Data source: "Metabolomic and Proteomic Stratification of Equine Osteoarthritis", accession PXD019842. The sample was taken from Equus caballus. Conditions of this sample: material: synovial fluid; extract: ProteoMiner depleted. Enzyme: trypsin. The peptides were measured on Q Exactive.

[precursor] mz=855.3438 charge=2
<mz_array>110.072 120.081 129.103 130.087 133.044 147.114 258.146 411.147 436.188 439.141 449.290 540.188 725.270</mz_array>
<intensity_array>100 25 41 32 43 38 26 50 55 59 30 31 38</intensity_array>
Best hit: C[Pyro-carbamidomethyl]GTHTGQFEC[Carbamidomethyl]IC[Carbamidomethyl]EK 35%
Neutral mass: 1708.673 Da
Peak identities:
- y1, 147.114
- y3, 436.188
- b4, 439.141
- b5, 540.188
- b7, 725.270
- y1-H2O, 129.103
- y1-NH3, 130.087
- y2-H2O, 258.146
- a4, 411.147
- imm. H, 110.072
- imm. F, 120.081
- imm. C(cam), 133.044